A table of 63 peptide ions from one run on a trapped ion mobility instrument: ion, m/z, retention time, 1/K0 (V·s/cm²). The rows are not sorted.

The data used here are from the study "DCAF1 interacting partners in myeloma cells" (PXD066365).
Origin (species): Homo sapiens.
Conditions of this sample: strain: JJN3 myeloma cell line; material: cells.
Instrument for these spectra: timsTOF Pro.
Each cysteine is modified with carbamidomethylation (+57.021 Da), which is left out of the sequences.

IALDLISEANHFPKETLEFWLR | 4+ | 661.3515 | 109.7 min | 0.933
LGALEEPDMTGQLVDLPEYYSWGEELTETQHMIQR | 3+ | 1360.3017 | 111.7 min | 1.181
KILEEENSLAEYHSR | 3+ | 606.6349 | 49.2 min | 0.872
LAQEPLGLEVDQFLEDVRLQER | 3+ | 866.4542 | 109.9 min | 1.041
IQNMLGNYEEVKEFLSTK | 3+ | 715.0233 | 97.5 min | 0.950
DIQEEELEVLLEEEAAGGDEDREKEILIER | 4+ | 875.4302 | 102.2 min | 1.030
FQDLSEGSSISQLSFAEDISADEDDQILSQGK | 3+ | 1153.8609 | 105.0 min | 1.062
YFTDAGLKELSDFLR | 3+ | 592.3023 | 105.0 min | 0.855
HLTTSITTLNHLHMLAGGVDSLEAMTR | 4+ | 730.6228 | 94.0 min | 0.938
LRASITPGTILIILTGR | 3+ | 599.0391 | 107.8 min | 0.914
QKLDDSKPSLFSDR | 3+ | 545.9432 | 47.4 min | 0.784
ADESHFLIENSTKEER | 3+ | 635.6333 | 48.3 min | 0.911
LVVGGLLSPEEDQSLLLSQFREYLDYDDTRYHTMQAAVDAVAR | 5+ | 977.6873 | 113.1 min | 1.105
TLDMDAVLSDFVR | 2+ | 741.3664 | 107.8 min | 1.015
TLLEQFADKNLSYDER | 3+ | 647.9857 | 84.0 min | 0.858
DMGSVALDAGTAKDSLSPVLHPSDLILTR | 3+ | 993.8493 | 98.2 min | 1.117
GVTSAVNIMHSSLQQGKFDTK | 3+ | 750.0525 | 70.2 min | 0.973
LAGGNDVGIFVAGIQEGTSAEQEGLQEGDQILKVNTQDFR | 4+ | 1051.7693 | 111.4 min | 1.119
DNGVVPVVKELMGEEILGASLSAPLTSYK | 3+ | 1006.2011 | 113.8 min | 1.214
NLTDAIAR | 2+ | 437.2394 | 48.2 min | 0.775
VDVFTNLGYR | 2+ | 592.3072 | 79.4 min | 0.878
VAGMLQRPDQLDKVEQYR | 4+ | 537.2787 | 66.6 min | 0.839
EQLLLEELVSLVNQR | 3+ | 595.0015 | 115.8 min | 0.886
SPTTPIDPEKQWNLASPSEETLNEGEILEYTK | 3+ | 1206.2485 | 99.1 min | 1.110
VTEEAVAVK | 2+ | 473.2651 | 36.7 min | 0.784
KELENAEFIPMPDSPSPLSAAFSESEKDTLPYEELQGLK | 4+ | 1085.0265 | 107.5 min | 1.034
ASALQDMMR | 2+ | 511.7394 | 58.5 min | 0.810
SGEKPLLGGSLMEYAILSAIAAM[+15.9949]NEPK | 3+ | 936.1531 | 111.4 min | 1.144
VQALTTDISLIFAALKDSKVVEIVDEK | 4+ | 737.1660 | 114.9 min | 0.962
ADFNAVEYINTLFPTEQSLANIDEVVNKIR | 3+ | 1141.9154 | 116.7 min | 1.115
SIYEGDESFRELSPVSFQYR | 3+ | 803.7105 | 92.4 min | 0.932
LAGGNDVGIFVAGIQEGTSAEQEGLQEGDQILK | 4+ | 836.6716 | 109.0 min | 1.013
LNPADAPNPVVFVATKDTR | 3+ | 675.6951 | 80.1 min | 0.837
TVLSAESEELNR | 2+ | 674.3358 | 56.2 min | 0.946
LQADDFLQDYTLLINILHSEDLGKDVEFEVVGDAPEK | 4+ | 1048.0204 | 117.8 min | 1.142
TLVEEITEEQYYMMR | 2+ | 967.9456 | 99.8 min | 1.155
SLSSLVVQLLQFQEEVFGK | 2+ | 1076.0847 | 118.9 min | 1.228
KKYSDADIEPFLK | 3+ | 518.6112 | 59.7 min | 0.829
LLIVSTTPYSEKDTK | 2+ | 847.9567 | 61.7 min | 1.127
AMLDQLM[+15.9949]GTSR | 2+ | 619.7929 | 58.2 min | 0.904
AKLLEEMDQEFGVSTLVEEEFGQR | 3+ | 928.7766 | 109.2 min | 1.007
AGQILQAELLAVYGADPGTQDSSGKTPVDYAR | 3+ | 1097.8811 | 98.0 min | 1.107
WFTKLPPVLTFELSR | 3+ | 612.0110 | 105.0 min | 0.820
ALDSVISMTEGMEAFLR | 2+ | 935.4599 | 112.4 min | 1.130
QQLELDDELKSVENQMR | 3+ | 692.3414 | 90.7 min | 0.930
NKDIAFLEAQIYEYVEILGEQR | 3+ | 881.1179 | 115.1 min | 0.974
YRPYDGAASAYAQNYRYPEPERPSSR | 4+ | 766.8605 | 61.1 min | 0.946
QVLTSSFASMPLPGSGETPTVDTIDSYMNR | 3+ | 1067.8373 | 105.7 min | 1.056
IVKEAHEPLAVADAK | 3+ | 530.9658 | 41.0 min | 0.822
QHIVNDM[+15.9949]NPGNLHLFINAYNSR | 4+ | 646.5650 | 77.4 min | 0.879
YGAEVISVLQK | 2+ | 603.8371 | 73.7 min | 0.897
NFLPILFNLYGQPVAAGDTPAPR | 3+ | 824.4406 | 111.3 min | 0.937
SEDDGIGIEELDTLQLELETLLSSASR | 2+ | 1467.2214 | 119.0 min | 1.433
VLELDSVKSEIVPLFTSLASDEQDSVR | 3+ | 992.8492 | 110.6 min | 1.063
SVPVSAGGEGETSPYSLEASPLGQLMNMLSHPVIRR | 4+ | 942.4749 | 113.0 min | 1.028
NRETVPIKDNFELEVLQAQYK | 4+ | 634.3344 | 86.3 min | 0.914
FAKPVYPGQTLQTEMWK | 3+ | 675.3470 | 80.4 min | 0.863
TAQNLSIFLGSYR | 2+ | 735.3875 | 89.7 min | 0.984
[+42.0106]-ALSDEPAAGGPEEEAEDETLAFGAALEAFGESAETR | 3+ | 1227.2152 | 118.9 min | 1.336
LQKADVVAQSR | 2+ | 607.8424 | 15.0 min | 0.906
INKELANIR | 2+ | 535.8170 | 38.4 min | 0.895
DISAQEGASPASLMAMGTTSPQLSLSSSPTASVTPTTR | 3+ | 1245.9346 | 101.1 min | 1.192
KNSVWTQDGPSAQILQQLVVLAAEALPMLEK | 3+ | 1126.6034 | 119.0 min | 1.125